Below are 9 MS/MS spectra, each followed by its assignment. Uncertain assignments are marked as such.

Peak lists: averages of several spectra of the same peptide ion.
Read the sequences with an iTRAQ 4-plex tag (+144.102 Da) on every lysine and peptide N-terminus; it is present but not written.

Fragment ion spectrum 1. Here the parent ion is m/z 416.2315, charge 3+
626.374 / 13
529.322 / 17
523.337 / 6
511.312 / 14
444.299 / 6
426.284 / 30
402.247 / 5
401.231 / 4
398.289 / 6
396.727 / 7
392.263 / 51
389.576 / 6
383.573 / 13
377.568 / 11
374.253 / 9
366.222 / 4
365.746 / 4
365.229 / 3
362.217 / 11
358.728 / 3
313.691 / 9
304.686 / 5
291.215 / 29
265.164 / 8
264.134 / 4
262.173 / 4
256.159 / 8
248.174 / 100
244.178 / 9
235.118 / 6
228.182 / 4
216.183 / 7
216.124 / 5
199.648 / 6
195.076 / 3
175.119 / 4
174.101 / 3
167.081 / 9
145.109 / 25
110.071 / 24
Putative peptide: VLS[+79.9663]PPHTK
Estimated probability: 99%
Modifications: phosphorylation on S3
Intensity explained: 61%
Residues whose order the peaks leave open: L2-S3
Assigned peaks:
626.374 / 13 y(4)+
529.322 / 17 y(3)+
523.337 / 6 b(4)-H3PO4+
511.312 / 14 y(3)-H2O+
444.299 / 6 n/a
426.284 / 30 b(3)-H3PO4+
402.247 / 5 n/a
401.231 / 4 n/a
398.289 / 6 n/a
396.727 / 7 y(6)-H3PO4++
392.263 / 51 y(2)+
389.576 / 6 n/a
383.573 / 13 parent-H3PO4+++
377.568 / 11 n/a
374.253 / 9 y(2)-H2O+
366.222 / 4 n/a
365.746 / 4 n/a
365.229 / 3 n/a
362.217 / 11 y(5)++
358.728 / 3 n/a
313.691 / 9 y(4)++
304.686 / 5 y(4)-H2O++
291.215 / 29 y(1)+
265.164 / 8 y(3)++
264.134 / 4 n/a
262.173 / 4 n/a
256.159 / 8 y(3)-H2O++
248.174 / 100 n/a
244.178 / 9 b(1)+
235.118 / 6 int PH
228.182 / 4 n/a
216.183 / 7 a(1)+
216.124 / 5 n/a
199.648 / 6 n/a
195.076 / 3 n/a
175.119 / 4 n/a
174.101 / 3 n/a
167.081 / 9 n/a
145.109 / 25 intact tag
110.071 / 24 immonium H

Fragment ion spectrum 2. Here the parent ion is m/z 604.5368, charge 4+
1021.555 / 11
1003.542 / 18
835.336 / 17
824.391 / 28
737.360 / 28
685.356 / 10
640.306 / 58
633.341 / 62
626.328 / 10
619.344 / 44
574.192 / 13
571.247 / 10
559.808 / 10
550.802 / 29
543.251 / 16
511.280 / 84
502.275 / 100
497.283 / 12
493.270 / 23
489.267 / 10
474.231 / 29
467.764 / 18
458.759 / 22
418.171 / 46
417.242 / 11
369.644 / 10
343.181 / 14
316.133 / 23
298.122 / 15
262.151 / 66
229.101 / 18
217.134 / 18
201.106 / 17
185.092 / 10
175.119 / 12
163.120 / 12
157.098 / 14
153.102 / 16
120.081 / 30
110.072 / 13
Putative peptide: SKGSQGTSPFPMSPPS[+79.9663]PDSR
Estimated probability: 99%
Modifications: phosphorylation on S16
Intensity explained: 81%
Residues whose order the peaks leave open: S1-G6, P11-S13, P15-S16, P17-D18
Assigned peaks:
1021.555 / 11 b(8)+
1003.542 / 18 b(8)-H2O+
835.336 / 17 y(7)+
824.391 / 28 y(8)-H3PO4+
737.360 / 28 y(7)-H3PO4+
685.356 / 10 n/a
640.306 / 58 y(6)-H3PO4+
633.341 / 62 b(10)++
626.328 / 10 n/a
619.344 / 44 n/a
574.192 / 13 int PPS[+79.9663]PD
571.247 / 10 n/a
559.808 / 10 b(9)++
550.802 / 29 b(9)-H2O++
543.251 / 16 y(5)-H3PO4+
511.280 / 84 b(8)++
502.275 / 100 b(8)-H2O++
497.283 / 12 n/a
493.270 / 23 n/a
489.267 / 10 n/a
474.231 / 29 y(4)+
467.764 / 18 b(7)++
458.759 / 22 b(7)-H2O++
418.171 / 46 y(7)++
417.242 / 11 b(6)++
369.644 / 10 y(6)++
343.181 / 14 n/a
316.133 / 23 int PMS
298.122 / 15 int PMS-H2O
262.151 / 66 y(2)+
229.101 / 18 int PM
217.134 / 18 n/a
201.106 / 17 int PM-CO
185.092 / 10 int SP
175.119 / 12 y(1)+
163.120 / 12 n/a
157.098 / 14 int SP-CO
153.102 / 16 n/a
120.081 / 30 immonium F
110.072 / 13 n/a

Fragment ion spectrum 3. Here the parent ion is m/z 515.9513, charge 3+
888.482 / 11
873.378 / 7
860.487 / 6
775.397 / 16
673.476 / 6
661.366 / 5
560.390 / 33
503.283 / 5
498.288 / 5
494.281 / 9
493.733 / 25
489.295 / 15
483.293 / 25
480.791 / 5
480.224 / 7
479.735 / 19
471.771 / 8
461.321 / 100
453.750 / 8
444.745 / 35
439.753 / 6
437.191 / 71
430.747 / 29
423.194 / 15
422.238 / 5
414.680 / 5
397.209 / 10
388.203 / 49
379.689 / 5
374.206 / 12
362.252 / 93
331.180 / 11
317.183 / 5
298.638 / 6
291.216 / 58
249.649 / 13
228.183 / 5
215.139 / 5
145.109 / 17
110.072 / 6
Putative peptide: QRS[+79.9663]YNLVVAK
Estimated probability: 98%
Modifications: phosphorylation on S3
Intensity explained: 77%
Residues whose order the peaks leave open: Q1-R2, Y4-N5
Assigned peaks:
888.482 / 11 b(6)-H3PO4+
873.378 / 7 b(5)+
860.487 / 6 n/a
775.397 / 16 b(5)-H3PO4+
673.476 / 6 y(5)+
661.366 / 5 n/a
560.390 / 33 y(4)+
503.283 / 5 n/a
498.288 / 5 b(3)-H3PO4+
494.281 / 9 b(7)-H3PO4++
493.733 / 25 b(6)++
489.295 / 15 n/a
483.293 / 25 parent-H3PO4+++
480.791 / 5 n/a
480.224 / 7 n/a
479.735 / 19 n/a
471.771 / 8 n/a
461.321 / 100 y(3)+
453.750 / 8 n/a
444.745 / 35 b(6)-H3PO4++
439.753 / 6 n/a
437.191 / 71 b(5)++
430.747 / 29 n/a
423.194 / 15 n/a
422.238 / 5 n/a
414.680 / 5 n/a
397.209 / 10 n/a
388.203 / 49 b(5)-H3PO4++
379.689 / 5 n/a
374.206 / 12 n/a
362.252 / 93 y(2)+
331.180 / 11 b(4)-H3PO4++
317.183 / 5 n/a
298.638 / 6 b(3)++
291.216 / 58 y(1)+
249.649 / 13 b(3)-H3PO4++
228.183 / 5 n/a
215.139 / 5 b(2)++
145.109 / 17 intact tag
110.072 / 6 n/a

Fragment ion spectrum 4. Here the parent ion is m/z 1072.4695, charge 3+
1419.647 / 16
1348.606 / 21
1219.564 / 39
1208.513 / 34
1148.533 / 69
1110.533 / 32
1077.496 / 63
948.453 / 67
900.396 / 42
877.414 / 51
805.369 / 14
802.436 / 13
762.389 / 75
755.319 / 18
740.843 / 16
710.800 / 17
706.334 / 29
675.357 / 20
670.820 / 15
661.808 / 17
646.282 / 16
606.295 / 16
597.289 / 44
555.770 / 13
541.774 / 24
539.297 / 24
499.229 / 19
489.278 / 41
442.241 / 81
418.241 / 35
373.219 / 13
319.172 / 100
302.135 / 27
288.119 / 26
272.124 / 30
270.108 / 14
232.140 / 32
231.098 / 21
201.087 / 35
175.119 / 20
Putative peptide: LDS[+79.9663]PPPS[+79.9663]PITEASEAAEAAEADSWAVSGR
Estimated probability: 99%
Modifications: phosphorylation on S3 and phosphorylation on S7
Intensity explained: 79%
Residues whose order the peaks leave open: L1-D2, S3-I9, T10-A15
Assigned peaks:
1419.647 / 16 y(14)+
1348.606 / 21 y(13)+
1219.564 / 39 y(12)+
1208.513 / 34 b(9)+
1148.533 / 69 y(11)+
1110.533 / 32 b(9)-H3PO4+
1077.496 / 63 y(10)+
948.453 / 67 y(9)+
900.396 / 42 b(7)-H3PO4+
877.414 / 51 y(8)+
805.369 / 14 n/a
802.436 / 13 n/a
762.389 / 75 y(7)+
755.319 / 18 n/a
740.843 / 16 n/a
710.800 / 17 n/a
706.334 / 29 n/a
675.357 / 20 y(6)+
670.820 / 15 n/a
661.808 / 17 n/a
646.282 / 16 n/a
606.295 / 16 n/a
597.289 / 44 n/a
555.770 / 13 n/a
541.774 / 24 n/a
539.297 / 24 b(4)-H3PO4+
499.229 / 19 n/a
489.278 / 41 y(5)+
442.241 / 81 b(3)-H3PO4+
418.241 / 35 y(4)+
373.219 / 13 b(2)+
319.172 / 100 y(3)+
302.135 / 27 int TEA
288.119 / 26 int EAS
272.124 / 30 int EAA
270.108 / 14 int EAS-H2O
232.140 / 32 y(2)+
231.098 / 21 int TE
201.087 / 35 int EA
175.119 / 20 y(1)+

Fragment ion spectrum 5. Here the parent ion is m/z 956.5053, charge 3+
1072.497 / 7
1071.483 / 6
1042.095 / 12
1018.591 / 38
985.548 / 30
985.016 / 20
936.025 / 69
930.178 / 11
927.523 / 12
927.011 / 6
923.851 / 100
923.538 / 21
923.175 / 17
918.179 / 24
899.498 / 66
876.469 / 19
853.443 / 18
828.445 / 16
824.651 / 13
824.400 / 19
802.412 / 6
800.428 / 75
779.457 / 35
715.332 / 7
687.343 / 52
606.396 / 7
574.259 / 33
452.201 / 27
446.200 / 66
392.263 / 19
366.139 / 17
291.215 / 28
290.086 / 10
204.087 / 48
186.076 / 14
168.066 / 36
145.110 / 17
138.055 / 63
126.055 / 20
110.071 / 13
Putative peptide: EGDQLIVPSEPTKS[+79.9663]PESVTLTK
Estimated probability: 85%
Lower-ranked matches: another sequence or form [15%]
Modifications: phosphorylation on S14
Intensity explained: 63%
Residues whose order the peaks leave open: E1-D3, P8-E10, P11-S14, P15-V18, T19-L20
Assigned peaks:
1072.497 / 7 n/a
1071.483 / 6 n/a
1042.095 / 12 y(17)-H3PO4++
1018.591 / 38 y(8)+
985.548 / 30 y(16)-H3PO4++
985.016 / 20 y(15)++
936.025 / 69 y(15)-H3PO4++
930.178 / 11 n/a
927.523 / 12 n/a
927.011 / 6 n/a
923.851 / 100 parent-H3PO4+++
923.538 / 21 n/a
923.175 / 17 n/a
918.179 / 24 n/a
899.498 / 66 b(7)+
876.469 / 19 b(14)-H3PO4++
853.443 / 18 n/a
828.445 / 16 y(12)++
824.651 / 13 n/a
824.400 / 19 n/a
802.412 / 6 n/a
800.428 / 75 b(6)+
779.457 / 35 y(12)-H3PO4++
715.332 / 7 n/a
687.343 / 52 b(5)+
606.396 / 7 y(4)+
574.259 / 33 b(4)+
452.201 / 27 n/a
446.200 / 66 b(3)+
392.263 / 19 y(2)+
366.139 / 17 n/a
291.215 / 28 y(1)+
290.086 / 10 n/a
204.087 / 48 n/a
186.076 / 14 n/a
168.066 / 36 n/a
145.110 / 17 intact tag
138.055 / 63 n/a
126.055 / 20 n/a
110.071 / 13 n/a

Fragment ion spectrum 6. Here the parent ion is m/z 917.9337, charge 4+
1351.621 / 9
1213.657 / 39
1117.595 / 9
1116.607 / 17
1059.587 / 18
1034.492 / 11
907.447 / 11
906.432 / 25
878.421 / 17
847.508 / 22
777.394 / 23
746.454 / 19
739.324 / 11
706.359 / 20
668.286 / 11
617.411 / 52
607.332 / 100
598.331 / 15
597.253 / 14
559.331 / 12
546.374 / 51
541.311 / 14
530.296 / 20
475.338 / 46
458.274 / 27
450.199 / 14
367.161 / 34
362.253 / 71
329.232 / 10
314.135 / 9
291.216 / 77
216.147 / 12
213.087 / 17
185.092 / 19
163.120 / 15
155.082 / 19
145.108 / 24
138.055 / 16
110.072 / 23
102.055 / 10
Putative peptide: ALETM[+15.9949]AEQTTDVVHS[+79.9663]PSTDTTPGPDTEAALAK
Estimated probability: 80%
Lower-ranked matches: ALETM[+15.9949]AEQTTDVVHSPS[+79.9663]TDTTPGPDTEAALAK [5%]
Same sequence; the site is what is uncertain.
Assigned peaks for the first candidate:
1351.621 / 9 b(11)+
1213.657 / 39 y(11)+
1117.595 / 9 y(10)+ isotope
1116.607 / 17 y(10)+
1059.587 / 18 y(9)+
1034.492 / 11 b(8)+
907.447 / 11 b(7)+ isotope
906.432 / 25 b(7)+
878.421 / 17 b(15)-H3PO4++
847.508 / 22 y(7)+
777.394 / 23 b(6)+
746.454 / 19 y(6)+
739.324 / 11 n/a
706.359 / 20 b(5)+
668.286 / 11 n/a
617.411 / 52 y(5)+
607.332 / 100 y(11)++
598.331 / 15 y(11)-H2O++
597.253 / 14 int PGPDTE
559.331 / 12 n/a
546.374 / 51 y(4)+
541.311 / 14 b(4)-H2O+
530.296 / 20 y(9)++
475.338 / 46 y(3)+
458.274 / 27 b(3)+
450.199 / 14 n/a
367.161 / 34 int PGPD
362.253 / 71 y(2)+
329.232 / 10 b(2)+
314.135 / 9 int PDT
291.216 / 77 y(1)+
216.147 / 12 b(1)+
213.087 / 17 int PD
185.092 / 19 int PS
163.120 / 15 n/a
155.082 / 19 int PG
145.108 / 24 intact tag
138.055 / 16 n/a
110.072 / 23 immonium H
102.055 / 10 immonium E

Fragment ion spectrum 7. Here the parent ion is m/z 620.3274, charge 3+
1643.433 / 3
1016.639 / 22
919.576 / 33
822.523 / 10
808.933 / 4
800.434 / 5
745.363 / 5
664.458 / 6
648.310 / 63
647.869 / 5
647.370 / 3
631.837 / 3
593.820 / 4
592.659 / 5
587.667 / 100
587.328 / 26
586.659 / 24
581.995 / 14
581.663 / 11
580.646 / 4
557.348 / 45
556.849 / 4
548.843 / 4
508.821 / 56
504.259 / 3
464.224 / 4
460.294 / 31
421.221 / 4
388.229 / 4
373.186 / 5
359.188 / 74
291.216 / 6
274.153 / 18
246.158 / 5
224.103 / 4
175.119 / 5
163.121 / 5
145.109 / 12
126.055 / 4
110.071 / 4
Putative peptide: EFTGS[+79.9663]PPPSATKK
Estimated probability: 90%
Lower-ranked matches: EFT[+79.9663]GSPPPSATKK [10%]
Same sequence; the site is what is uncertain.
Modifications: phosphorylation on S5
Intensity explained: 66%
Residues whose order the peaks leave open: T3-S5, S9-A10, T11-K12
Assigned peaks for the first candidate:
1643.433 / 3 n/a
1016.639 / 22 y(7)+
919.576 / 33 y(6)+
822.523 / 10 y(5)+
808.933 / 4 n/a
800.434 / 5 n/a
745.363 / 5 b(6)-H3PO4+
664.458 / 6 y(3)+
648.310 / 63 b(5)-H3PO4+
647.869 / 5 n/a
647.370 / 3 n/a
631.837 / 3 y(9)-H2O++
593.820 / 4 n/a
592.659 / 5 n/a
587.667 / 100 parent-H3PO4+++
587.328 / 26 n/a
586.659 / 24 n/a
581.995 / 14 n/a
581.663 / 11 n/a
580.646 / 4 n/a
557.348 / 45 y(8)++
556.849 / 4 n/a
548.843 / 4 y(8)-NH3++
508.821 / 56 y(7)++
504.259 / 3 b(3)-H2O+
464.224 / 4 n/a
460.294 / 31 y(6)++
421.221 / 4 b(2)+
388.229 / 4 n/a
373.186 / 5 n/a
359.188 / 74 n/a
291.216 / 6 y(1)+
274.153 / 18 b(1)+
246.158 / 5 a(1)+
224.103 / 4 n/a
175.119 / 5 n/a
163.121 / 5 n/a
145.109 / 12 intact tag
126.055 / 4 n/a
110.071 / 4 n/a

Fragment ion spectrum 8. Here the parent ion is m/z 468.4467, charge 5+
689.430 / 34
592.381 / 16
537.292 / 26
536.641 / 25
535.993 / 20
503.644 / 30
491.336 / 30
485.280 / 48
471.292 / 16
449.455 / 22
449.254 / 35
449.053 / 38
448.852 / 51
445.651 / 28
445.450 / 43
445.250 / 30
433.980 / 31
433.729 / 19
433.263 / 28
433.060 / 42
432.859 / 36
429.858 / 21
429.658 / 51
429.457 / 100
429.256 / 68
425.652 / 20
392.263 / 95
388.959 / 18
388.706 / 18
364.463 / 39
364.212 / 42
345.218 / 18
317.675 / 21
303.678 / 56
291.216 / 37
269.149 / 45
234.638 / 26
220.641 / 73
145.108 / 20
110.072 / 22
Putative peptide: VSHS[+79.9663]PPPKQRS[+79.9663]PTVTK
Estimated probability: 90%
Lower-ranked matches: VS[+79.9663]HSPPPKQRS[+79.9663]PTVTK [10%]
Same sequence; the site is what is uncertain.
Modifications: phosphorylation on S4 and phosphorylation on S11
Intensity explained: 37%
Residues whose order the peaks leave open: V1-H3, S4-S11
Assigned peaks for the first candidate:
689.430 / 34 y(5)+
592.381 / 16 y(4)+
537.292 / 26 b(4)-H3PO4+
536.641 / 25 n/a
535.993 / 20 n/a
503.644 / 30 n/a
491.336 / 30 y(3)+
485.280 / 48 n/a
471.292 / 16 n/a
449.455 / 22 parent-H3PO4^5 3rd isotope
449.254 / 35 parent-H3PO4^5 2nd isotope
449.053 / 38 parent-H3PO4^5 isotope
448.852 / 51 parent-H3PO4^5
445.651 / 28 n/a
445.450 / 43 n/a
445.250 / 30 n/a
433.980 / 31 n/a
433.729 / 19 n/a
433.263 / 28 n/a
433.060 / 42 n/a
432.859 / 36 n/a
429.858 / 21 n/a
429.658 / 51 n/a
429.457 / 100 n/a
429.256 / 68 n/a
425.652 / 20 n/a
392.263 / 95 y(2)+
388.959 / 18 n/a
388.706 / 18 n/a
364.463 / 39 n/a
364.212 / 42 n/a
345.218 / 18 y(5)++
317.675 / 21 b(5)-H3PO4++
303.678 / 56 n/a
291.216 / 37 y(1)+
269.149 / 45 b(4)-H3PO4++
234.638 / 26 b(3)++
220.641 / 73 n/a
145.108 / 20 intact tag
110.072 / 22 immonium H

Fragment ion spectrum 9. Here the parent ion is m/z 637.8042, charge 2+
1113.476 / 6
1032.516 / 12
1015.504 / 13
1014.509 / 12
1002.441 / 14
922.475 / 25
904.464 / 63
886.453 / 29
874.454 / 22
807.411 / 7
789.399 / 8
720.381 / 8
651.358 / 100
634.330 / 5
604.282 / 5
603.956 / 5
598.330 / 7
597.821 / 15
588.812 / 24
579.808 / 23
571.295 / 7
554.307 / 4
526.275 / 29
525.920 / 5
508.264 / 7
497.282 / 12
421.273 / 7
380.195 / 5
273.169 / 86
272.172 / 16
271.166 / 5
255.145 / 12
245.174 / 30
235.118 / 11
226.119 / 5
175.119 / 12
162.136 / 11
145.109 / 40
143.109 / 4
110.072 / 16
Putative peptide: QPSS[+79.9663]PGPQPR
Estimated probability: 95%
Modifications: phosphorylation on S4
Intensity explained: 65%
Residues whose order the peaks leave open: P2-S4, P7-Q8
Assigned peaks:
1113.476 / 6 n/a
1032.516 / 12 n/a
1015.504 / 13 n/a
1014.509 / 12 n/a
1002.441 / 14 y(9)+
922.475 / 25 n/a
904.464 / 63 y(9)-H3PO4+
886.453 / 29 n/a
874.454 / 22 n/a
807.411 / 7 y(8)-H3PO4+
789.399 / 8 n/a
720.381 / 8 y(7)-H3PO4+
651.358 / 100 y(6)+
634.330 / 5 y(6)-NH3+
604.282 / 5 n/a
603.956 / 5 n/a
598.330 / 7 n/a
597.821 / 15 n/a
588.812 / 24 parent-H3PO4++
579.808 / 23 n/a
571.295 / 7 n/a
554.307 / 4 y(5)+
526.275 / 29 b(4)-H3PO4+
525.920 / 5 n/a
508.264 / 7 n/a
497.282 / 12 y(4)+
421.273 / 7 n/a
380.195 / 5 int PGPQ
273.169 / 86 b(1)+
272.172 / 16 y(2)+
271.166 / 5 n/a
255.145 / 12 y(2)-NH3+
245.174 / 30 a(1)+
235.118 / 11 n/a
226.119 / 5 int PQ
175.119 / 12 y(1)+
162.136 / 11 n/a
145.109 / 40 intact tag
143.109 / 4 n/a
110.072 / 16 n/a

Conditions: Sample origin: Mus musculus. Fragmentation mode: HCD.